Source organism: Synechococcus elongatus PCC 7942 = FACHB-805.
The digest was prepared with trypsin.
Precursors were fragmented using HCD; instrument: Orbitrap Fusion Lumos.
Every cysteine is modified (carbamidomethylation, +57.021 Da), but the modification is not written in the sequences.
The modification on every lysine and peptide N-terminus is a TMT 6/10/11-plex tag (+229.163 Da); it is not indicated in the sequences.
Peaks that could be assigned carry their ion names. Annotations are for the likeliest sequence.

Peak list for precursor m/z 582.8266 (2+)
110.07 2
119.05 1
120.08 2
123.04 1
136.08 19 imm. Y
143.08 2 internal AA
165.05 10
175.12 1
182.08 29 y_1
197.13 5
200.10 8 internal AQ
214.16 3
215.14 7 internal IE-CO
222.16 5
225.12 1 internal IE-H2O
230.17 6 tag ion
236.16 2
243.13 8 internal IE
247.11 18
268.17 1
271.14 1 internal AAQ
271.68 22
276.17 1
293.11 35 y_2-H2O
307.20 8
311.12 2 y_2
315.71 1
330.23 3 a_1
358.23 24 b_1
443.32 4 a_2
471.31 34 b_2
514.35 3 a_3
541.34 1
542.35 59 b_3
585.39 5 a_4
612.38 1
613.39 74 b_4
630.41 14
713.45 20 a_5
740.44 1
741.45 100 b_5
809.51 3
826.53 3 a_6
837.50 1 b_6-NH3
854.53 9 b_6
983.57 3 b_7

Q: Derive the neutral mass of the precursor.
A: 1163.639 Da. Working: subtract the proton mass 1.00728 from the m/z, then multiply by 2.

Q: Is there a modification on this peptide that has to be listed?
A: The answer is no.

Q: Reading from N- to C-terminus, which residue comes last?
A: Y = tyrosine.

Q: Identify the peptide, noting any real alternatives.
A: QIAAQIEY [99%]